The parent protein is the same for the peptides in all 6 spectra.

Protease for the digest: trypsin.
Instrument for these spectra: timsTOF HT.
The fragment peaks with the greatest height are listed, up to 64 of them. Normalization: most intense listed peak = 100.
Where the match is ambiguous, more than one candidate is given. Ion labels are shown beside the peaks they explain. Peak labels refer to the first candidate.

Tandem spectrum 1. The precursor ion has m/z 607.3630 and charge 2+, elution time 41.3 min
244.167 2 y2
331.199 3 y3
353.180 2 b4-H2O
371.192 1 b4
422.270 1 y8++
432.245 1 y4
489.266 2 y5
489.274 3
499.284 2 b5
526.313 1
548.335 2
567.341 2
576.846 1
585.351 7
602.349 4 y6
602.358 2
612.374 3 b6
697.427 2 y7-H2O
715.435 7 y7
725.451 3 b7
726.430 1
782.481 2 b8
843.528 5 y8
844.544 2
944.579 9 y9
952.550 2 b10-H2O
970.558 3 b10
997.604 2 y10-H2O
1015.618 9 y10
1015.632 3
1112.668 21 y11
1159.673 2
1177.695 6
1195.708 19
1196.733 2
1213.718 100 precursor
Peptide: TPATKLLGTSPK, probability 99%

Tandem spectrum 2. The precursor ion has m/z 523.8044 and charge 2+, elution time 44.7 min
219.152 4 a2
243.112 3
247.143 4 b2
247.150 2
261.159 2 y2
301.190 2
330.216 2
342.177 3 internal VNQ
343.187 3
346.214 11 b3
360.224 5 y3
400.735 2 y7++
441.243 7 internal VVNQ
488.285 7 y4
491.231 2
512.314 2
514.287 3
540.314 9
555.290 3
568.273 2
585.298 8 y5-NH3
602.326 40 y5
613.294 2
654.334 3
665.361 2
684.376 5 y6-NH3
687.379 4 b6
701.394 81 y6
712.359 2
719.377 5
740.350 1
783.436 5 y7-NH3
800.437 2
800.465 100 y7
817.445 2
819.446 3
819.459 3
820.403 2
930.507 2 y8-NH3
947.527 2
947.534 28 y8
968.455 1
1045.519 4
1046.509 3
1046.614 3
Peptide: VFVVNQVNK, probability 99%

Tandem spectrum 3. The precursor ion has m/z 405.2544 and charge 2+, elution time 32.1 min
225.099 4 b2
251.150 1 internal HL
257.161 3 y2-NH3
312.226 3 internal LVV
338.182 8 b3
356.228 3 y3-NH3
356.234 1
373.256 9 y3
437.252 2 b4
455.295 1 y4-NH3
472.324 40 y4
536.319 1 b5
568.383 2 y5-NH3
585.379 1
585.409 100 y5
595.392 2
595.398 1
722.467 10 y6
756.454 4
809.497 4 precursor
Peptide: SHLVVVR, probability 99%

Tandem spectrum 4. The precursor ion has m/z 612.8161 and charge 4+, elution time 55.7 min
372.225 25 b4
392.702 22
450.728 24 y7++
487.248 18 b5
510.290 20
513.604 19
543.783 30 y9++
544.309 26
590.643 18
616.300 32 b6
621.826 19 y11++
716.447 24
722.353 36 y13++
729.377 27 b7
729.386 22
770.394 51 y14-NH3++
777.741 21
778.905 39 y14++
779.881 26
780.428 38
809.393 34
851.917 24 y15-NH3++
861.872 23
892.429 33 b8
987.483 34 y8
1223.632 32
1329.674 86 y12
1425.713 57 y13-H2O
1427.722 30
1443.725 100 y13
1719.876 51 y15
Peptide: KAATDEIYINSGVVSPDEVRER, probability 99%

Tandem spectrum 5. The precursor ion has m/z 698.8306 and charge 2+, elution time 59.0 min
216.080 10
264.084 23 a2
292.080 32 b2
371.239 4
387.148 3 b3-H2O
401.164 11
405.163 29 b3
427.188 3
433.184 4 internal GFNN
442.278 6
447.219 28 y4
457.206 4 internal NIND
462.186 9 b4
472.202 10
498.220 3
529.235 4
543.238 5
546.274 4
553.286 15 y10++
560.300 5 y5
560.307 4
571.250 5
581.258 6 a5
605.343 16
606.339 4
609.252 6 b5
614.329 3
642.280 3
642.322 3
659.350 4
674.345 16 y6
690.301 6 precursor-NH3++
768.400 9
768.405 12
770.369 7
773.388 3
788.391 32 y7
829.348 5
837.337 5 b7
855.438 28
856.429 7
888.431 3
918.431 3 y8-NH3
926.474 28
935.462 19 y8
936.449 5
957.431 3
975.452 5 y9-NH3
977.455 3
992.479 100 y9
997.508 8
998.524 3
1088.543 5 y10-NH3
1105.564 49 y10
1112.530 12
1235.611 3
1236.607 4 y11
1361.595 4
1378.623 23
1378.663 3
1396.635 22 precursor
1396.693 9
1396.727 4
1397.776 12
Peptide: C[Carbamidomethyl]MLGFNNINDAK, probability 90%

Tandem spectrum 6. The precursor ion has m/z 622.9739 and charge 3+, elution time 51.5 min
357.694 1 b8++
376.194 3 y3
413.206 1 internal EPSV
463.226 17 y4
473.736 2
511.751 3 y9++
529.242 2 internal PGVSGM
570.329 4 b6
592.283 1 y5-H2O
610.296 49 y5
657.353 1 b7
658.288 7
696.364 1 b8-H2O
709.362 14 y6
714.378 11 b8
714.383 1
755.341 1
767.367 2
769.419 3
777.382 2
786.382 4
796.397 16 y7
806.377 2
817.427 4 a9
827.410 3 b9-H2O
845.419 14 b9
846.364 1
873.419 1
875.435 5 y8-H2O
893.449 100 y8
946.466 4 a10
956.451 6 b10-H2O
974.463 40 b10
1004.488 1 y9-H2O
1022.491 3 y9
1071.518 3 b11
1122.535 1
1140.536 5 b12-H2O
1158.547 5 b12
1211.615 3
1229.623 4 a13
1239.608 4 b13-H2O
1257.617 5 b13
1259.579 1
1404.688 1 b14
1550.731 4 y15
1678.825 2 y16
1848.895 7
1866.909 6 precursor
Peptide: TSKPGVSGMEPSVFSSNR, probability 99%

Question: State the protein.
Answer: Uncharacterized protein (A0A6M4B9T0, Pseudomonas phage).

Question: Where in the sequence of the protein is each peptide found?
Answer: SHLVVVR (254-260), TPATKLLGTSPK (375-386), KAATDEIYINSGVVSPDEVRER (454-475), TSKPGVSGMEPSVFSSNR (607-624), VFVVNQVNK (696-704), CMLGFNNINDAK (713-724).

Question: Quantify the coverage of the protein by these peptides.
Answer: 80 of 765 residues (10%).